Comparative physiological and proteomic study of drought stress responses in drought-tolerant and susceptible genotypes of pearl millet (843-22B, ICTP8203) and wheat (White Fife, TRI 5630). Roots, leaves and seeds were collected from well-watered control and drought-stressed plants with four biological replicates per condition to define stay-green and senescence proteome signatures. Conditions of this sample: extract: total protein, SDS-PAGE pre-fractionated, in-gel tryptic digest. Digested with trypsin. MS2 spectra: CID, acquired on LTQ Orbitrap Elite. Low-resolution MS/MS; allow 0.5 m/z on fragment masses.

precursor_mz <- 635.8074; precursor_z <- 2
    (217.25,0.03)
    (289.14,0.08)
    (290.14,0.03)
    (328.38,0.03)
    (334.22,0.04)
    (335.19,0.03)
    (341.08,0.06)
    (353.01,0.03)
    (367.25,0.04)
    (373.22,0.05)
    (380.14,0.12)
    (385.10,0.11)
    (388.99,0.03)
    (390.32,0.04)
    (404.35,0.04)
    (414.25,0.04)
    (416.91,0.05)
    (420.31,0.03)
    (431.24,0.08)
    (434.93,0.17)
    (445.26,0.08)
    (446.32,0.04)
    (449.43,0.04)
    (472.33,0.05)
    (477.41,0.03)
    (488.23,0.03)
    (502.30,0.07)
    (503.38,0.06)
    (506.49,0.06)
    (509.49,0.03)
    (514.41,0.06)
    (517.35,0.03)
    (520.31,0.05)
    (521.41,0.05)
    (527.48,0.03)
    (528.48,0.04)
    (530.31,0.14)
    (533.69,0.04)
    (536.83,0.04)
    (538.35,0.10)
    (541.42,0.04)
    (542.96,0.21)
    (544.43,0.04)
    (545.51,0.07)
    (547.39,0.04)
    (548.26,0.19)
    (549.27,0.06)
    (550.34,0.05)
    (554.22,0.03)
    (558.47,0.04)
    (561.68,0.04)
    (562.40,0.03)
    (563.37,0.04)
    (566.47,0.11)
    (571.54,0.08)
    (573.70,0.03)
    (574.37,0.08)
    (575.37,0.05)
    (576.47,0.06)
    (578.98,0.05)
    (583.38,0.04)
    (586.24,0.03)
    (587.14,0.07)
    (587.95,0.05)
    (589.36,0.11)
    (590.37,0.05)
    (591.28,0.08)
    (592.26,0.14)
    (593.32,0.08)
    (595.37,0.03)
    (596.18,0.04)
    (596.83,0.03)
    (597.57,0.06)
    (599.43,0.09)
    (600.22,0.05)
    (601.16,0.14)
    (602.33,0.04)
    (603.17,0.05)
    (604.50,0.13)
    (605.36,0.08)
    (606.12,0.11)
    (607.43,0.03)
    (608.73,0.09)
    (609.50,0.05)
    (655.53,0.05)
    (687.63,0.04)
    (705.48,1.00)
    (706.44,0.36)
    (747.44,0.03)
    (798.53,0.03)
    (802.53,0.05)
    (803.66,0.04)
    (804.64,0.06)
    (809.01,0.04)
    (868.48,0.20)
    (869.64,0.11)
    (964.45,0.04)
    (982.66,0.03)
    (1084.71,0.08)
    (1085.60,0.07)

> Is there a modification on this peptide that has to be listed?
No, none to report.

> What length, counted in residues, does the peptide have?
11 residues.

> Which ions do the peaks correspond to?
* 705.48 = y6
* 706.44 = y6 13C
* 542.96 = y9^2+
* 868.48 = y7
* 548.26 = b5-18
* 434.93 = y7^2+
* 592.26 = y10^2+
* 869.64 = y7 13C
* 566.47 = b5
* 385.10 = b4-18
* 538.35 = a5
* 445.26 = y4
* 289.14 = y2
* 1084.71 = y9
* 549.27 = b5-18 13C
* 964.45 = b9-18
* 982.66 = b9

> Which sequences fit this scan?
SVSEYPYGVNR
Estimated probability: 99%